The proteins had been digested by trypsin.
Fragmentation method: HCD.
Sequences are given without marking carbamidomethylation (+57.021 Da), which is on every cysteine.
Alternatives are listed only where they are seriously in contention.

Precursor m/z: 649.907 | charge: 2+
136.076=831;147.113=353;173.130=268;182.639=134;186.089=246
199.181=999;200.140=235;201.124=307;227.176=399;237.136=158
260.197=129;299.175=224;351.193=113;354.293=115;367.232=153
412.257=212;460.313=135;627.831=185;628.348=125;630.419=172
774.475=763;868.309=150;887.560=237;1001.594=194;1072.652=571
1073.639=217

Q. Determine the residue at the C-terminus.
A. Residue: lysine (K).

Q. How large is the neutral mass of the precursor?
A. 1297.799 Da, where the mass equals 2 times (m/z − 1.00728).

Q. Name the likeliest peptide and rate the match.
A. IIANIGSGISILK
Confidence in the match: near certain

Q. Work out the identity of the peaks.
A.
y1 147.113
y2 260.197
y4 460.313
y6 630.419
y8 774.475
y9 887.560
y10 1001.594
b2 227.176
b4 412.257
a2 199.181
internal IS-CO 173.130
internal AN 186.089
internal IS 201.124
internal IAN 299.175

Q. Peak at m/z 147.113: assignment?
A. The ion y1 accounts for m/z 147.113: the last residue (K), charge 1+.

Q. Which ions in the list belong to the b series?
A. b2 and b4.

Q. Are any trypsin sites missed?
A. No site was missed.

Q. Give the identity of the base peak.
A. The ion observed at m/z 199.181 is a2. It represents the first 2 residues (II), charge 1+, minus CO.